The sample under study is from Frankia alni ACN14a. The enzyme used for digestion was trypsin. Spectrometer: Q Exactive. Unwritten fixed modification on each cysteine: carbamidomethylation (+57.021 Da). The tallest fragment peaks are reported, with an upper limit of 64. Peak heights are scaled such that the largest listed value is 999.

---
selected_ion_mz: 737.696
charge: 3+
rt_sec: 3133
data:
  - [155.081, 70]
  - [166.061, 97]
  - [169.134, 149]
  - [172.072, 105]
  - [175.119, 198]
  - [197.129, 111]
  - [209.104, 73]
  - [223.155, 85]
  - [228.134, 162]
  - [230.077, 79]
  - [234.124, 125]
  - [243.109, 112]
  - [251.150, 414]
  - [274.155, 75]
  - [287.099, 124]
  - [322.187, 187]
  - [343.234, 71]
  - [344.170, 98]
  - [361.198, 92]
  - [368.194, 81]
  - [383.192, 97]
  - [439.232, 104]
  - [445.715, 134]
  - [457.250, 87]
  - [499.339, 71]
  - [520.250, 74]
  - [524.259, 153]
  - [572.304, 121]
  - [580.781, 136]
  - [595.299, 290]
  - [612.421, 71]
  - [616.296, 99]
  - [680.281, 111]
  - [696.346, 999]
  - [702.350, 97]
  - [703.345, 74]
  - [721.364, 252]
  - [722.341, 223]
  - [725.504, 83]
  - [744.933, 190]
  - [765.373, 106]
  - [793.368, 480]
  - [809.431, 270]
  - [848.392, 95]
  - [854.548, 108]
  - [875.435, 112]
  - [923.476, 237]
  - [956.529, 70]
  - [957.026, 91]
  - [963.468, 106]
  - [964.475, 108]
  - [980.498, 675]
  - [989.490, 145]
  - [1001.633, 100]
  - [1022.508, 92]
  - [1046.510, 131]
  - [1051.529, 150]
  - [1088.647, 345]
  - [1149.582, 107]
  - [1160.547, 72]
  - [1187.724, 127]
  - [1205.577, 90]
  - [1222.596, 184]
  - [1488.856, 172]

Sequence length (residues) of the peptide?
Length: 20 residues.

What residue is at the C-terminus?
That is arginine (R).

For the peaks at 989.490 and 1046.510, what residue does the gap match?
A gap of 57.020 fits glycine (G), residue mass 57.021.

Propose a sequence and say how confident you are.
1) APDVHCLPVGNAGNITAYWR - 99%

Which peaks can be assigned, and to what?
{"169.134": "PV-CO internal", "172.072": "GN internal", "175.119": "y1", "197.129": "PV internal", "228.134": "NI internal", "243.109": "GNA internal", "344.170": "y2-NH3", "361.198": "y2", "368.194": "PVGN internal", "383.192": "b4", "439.232": "PVGNA internal", "445.715": "b8^2", "520.250": "b5", "524.259": "y3", "580.781": "b11^2", "595.299": "y4", "616.296": "b12^2", "680.281": "b6", "696.346": "y5", "765.373": "a7", "793.368": "b7", "809.431": "y6", "923.476": "y7", "963.468": "y8-NH3", "964.475": "y17^2", "980.498": "y8", "989.490": "b9", "1046.510": "b10", "1051.529": "y9", "1160.547": "b11", "1205.577": "y11-NH3", "1222.596": "y11"}
Probably co-isolated: LHAVDGQPGFVSFELLRPVK, charge 3, m/z 737.08; its peaks: b2 251.150, b3 322.187, y3 343.234, y4 499.339, y5 612.421, b7 721.364, y6 725.504, y7 854.548, b9 875.435, b10 1022.508, y9 1088.647, y13 1488.856